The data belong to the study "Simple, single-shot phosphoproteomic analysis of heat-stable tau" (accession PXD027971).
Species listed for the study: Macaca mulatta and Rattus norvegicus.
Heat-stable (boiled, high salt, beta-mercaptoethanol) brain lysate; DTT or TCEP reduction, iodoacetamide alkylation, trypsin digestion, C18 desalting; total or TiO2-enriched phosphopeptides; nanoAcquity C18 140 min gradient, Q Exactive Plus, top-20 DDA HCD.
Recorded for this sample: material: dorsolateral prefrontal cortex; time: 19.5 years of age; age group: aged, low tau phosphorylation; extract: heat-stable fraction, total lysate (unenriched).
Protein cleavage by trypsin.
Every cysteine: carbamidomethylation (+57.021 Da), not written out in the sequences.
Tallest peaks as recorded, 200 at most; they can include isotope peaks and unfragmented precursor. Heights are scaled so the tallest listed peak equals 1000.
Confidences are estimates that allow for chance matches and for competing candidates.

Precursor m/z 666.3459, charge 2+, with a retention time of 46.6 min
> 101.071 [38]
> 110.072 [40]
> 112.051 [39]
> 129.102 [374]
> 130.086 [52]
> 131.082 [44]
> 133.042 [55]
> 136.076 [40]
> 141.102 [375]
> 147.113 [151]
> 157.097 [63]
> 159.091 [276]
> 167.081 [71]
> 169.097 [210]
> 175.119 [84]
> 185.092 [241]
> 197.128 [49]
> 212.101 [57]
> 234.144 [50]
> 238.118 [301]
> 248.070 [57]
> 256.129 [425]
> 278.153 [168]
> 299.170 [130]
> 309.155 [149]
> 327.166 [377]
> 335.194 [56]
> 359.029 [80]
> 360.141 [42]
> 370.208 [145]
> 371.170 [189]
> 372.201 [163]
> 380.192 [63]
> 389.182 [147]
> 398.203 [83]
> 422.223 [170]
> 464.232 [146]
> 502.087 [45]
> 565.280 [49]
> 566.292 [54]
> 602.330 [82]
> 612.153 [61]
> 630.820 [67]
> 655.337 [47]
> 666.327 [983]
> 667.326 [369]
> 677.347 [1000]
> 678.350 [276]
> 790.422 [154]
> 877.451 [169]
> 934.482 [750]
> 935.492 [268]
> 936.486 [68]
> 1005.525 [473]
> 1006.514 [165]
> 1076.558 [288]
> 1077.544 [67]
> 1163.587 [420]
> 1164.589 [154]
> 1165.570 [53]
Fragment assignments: 129.102 [y1-H2O], 130.086 [y1-NH3], 141.102 [a2], 147.113 [y1], 157.097 [int(PS-CO)], 167.081 [int(PS-H2O)], 169.097 [b2], 185.092 [int(PS)], 234.144 [y2], 238.118 [b3-H2O], 256.129 [b3], 299.170 [a4], 309.155 [b4-H2O], 327.166 [b4], 335.194 [y3], 370.208 [a5], 380.192 [b5-H2O], 398.203 [b5], 422.223 [y4], 630.820 [y14^2+], 655.337 [b8], 677.347 [y7], 678.350 [y7 isotope], 790.422 [y8], 877.451 [y9], 934.482 [y10], 935.492 [y10 isotope], 1005.525 [y11], 1076.558 [y12], 1163.587 [y13], 1164.589 [y13 isotope]
Rank 1: APSAAGSLPSASTSK (99%)
Molecular formula: C55H94N16O22 | Calculated mass: 1330.6729 Da | Matched intensity: 67% | Bonds covered: 12 of 14 | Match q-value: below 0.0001